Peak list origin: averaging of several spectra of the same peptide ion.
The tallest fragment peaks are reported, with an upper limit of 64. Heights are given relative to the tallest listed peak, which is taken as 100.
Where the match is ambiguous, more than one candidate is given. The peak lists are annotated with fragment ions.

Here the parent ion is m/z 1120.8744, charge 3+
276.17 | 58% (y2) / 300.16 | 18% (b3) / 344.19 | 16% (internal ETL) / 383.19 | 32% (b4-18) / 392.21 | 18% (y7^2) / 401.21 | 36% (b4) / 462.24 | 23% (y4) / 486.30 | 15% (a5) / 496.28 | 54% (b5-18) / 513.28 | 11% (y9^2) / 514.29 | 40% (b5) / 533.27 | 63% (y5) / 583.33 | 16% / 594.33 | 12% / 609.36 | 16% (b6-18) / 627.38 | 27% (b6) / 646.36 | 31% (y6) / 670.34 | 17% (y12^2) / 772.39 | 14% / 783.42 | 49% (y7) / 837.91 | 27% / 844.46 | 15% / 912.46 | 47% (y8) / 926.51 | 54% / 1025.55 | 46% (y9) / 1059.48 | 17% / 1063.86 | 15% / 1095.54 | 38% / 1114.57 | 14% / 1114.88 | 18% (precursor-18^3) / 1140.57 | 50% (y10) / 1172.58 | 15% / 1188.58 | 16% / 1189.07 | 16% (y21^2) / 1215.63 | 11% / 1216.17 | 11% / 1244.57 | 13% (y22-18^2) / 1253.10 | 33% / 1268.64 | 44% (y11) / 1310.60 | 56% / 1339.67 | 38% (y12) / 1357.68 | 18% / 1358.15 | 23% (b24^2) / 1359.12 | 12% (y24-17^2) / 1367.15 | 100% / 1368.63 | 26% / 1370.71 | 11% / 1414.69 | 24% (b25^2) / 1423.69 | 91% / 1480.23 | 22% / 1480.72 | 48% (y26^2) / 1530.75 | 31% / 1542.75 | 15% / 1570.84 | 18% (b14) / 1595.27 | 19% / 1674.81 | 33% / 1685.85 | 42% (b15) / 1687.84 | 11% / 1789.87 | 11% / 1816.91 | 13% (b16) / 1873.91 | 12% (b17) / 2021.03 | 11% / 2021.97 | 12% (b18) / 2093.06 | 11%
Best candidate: AVETLILDEADRMLDMGF(deam)AQDIEHIAGETR
Chance of being right: 99%
Intensity explained: 56% | Protein's organism: Escherichia coli | Residues the ladder does not order: A1-E3, L7-E9, A10-L14, G27-E28, T29-R30

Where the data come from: Organism of origin: Escherichia coli. Fragmentation mode: HCD.